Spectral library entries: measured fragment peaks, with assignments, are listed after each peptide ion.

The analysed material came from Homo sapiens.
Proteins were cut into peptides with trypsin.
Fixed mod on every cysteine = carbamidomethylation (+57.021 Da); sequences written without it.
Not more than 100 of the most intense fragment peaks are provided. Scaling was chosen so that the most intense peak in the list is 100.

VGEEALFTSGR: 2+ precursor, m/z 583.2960
x=120.081 y=100 Imm-F
x=129.102 y=55 a2
x=130.087 y=32
x=131.118 y=25
x=136.076 y=72
x=143.082 y=14
x=143.118 y=41
x=147.113 y=38
x=157.097 y=41 b2
x=159.092 y=15
x=171.076 y=19
x=173.128 y=13
x=175.120 y=72 y1
x=185.092 y=22
x=185.166 y=20
x=187.072 y=31
x=187.954 y=13
x=207.113 y=20
x=213.159 y=15
x=215.138 y=16
x=226.119 y=13
x=235.108 y=14
x=245.076 y=18
x=257.703 y=13
x=260.199 y=15
x=267.152 y=14
x=278.179 y=19
x=284.124 y=56
x=338.182 y=29
x=339.185 y=29
x=371.154 y=27
x=420.220 y=25 y4
x=434.231 y=61
x=441.269 y=17
x=454.224 y=18
x=469.770 y=61
x=475.286 y=34
x=477.746 y=64
x=526.306 y=55
x=565.322 y=22
x=567.287 y=55 y5
x=647.333 y=16
x=671.352 y=23
x=680.371 y=39 y6
x=699.364 y=14
x=751.408 y=41 y7
x=784.431 y=21
x=843.440 y=14
x=871.285 y=17
x=880.447 y=27 y8
x=1066.515 y=41 y10
x=1075.510 y=16
x=1098.592 y=15
ID confidence: 99%

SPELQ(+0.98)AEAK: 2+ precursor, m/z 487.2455
x=120.081 y=22
x=129.102 y=48 y1-H2O
x=130.087 y=20 y1-NH3
x=136.075 y=33
x=142.123 y=7
x=143.118 y=16
x=145.098 y=8
x=147.077 y=5
x=147.113 y=34 y1
x=155.082 y=6
x=157.097 y=22 a2
x=158.093 y=10
x=159.077 y=5
x=162.022 y=7
x=171.077 y=5
x=173.129 y=7
x=175.119 y=39
x=181.098 y=6
x=185.093 y=14 b2
x=187.145 y=16
x=197.130 y=13
x=199.107 y=8
x=199.181 y=58
x=200.140 y=12 y2-H2O
x=201.087 y=6
x=201.123 y=8 y2-NH3
x=209.141 y=10
x=213.161 y=5
x=215.141 y=14
x=217.083 y=5
x=218.150 y=19 y2
x=227.103 y=11
x=227.177 y=21
x=228.135 y=16
x=237.135 y=5
x=240.135 y=6
x=242.150 y=6
x=243.135 y=7
x=251.067 y=9
x=258.146 y=8
x=260.196 y=7
x=275.174 y=8
x=287.138 y=5
x=304.162 y=6
x=314.134 y=9 b3
x=341.218 y=5
x=364.481 y=5
x=385.094 y=4
x=388.258 y=6
x=400.737 y=11
x=418.230 y=11 y4
x=461.238 y=5
x=478.255 y=6
x=478.734 y=5 precursor-NH3²⁺
x=489.279 y=11
x=500.284 y=5
x=547.271 y=9 y5
x=560.306 y=6
x=565.241 y=8
x=600.322 y=5
x=612.358 y=6
x=617.335 y=10
x=619.266 y=42
x=660.359 y=26 y6
x=673.342 y=6
x=689.351 y=8
x=690.328 y=6
x=715.364 y=6
x=728.384 y=9
x=730.295 y=8
x=736.407 y=6
x=747.329 y=11
x=748.310 y=100
x=760.385 y=23
x=771.396 y=6 y7-H2O
x=789.399 y=36 y7
x=798.423 y=6
x=800.419 y=6
x=801.450 y=5
x=827.406 y=5
x=861.405 y=31
x=868.000 y=5
x=886.453 y=35 y8
x=887.731 y=5
ID confidence: 99%

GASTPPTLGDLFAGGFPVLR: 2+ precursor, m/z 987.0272
x=120.081 y=5 Imm-F
x=129.067 y=3 b2
x=129.102 y=2
x=133.076 y=5
x=136.076 y=4
x=171.077 y=4
x=175.118 y=4 y1
x=198.088 y=2 b3-H2O
x=199.110 y=2
x=199.944 y=2
x=281.127 y=2
x=288.207 y=2 y2
x=296.163 y=2 int(TPP)
x=299.134 y=3 b4-H2O
x=303.101 y=2
x=412.321 y=3
x=430.333 y=3
x=448.342 y=3
x=484.325 y=3 y4
x=579.386 y=4
x=581.289 y=3 int(PPTLGD)
x=597.396 y=4
x=615.405 y=4
x=637.384 y=3
x=745.435 y=4 y7
x=780.944 y=3
x=816.471 y=6 y8
x=819.962 y=3 y16-H2O²⁺
x=820.440 y=3 y16-NH3²⁺
x=829.971 y=3
x=890.426 y=2
x=947.058 y=6
x=963.541 y=4 y9
x=964.564 y=2
x=968.485 y=2
x=984.518 y=2
x=1076.623 y=5 y10
x=1156.090 y=2
x=1191.660 y=4 y11
x=1248.683 y=20 y12
x=1361.759 y=5 y13
x=1462.827 y=2 y14
x=1559.845 y=17 y15
x=1656.910 y=100 y16
ID confidence: 99%

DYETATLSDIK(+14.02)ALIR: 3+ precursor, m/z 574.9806
x=120.081 y=9
x=124.442 y=3
x=129.103 y=3
x=136.076 y=29 Imm-Y
x=143.118 y=5
x=145.097 y=5 int(TA-CO)
x=147.114 y=3
x=173.092 y=8 int(TA)
x=175.089 y=6
x=175.119 y=9 y1
x=187.144 y=7
x=213.087 y=8 int(ET-H2O)
x=214.554 y=3
x=231.098 y=3 int(ET)
x=233.092 y=4
x=251.071 y=7
x=251.103 y=100 a2
x=251.135 y=5
x=274.138 y=5 int(TAT)
x=279.098 y=19 b2
x=352.193 y=3
x=358.621 y=3
x=385.170 y=3
x=402.269 y=3
x=472.321 y=4 y4
x=477.196 y=6
x=608.888 y=4
x=614.441 y=5 y5
x=704.445 y=4
x=727.518 y=29 y6
x=842.539 y=7 y7
x=843.556 y=5
x=929.579 y=44 y8
x=997.448 y=4
x=1042.653 y=7
x=1042.660 y=16 y9
x=1143.710 y=43 y10
x=1214.737 y=30 y11
x=1315.798 y=67 y12
x=1426.833 y=21 y13-H2O
x=1444.834 y=36 y13
ID confidence: 90%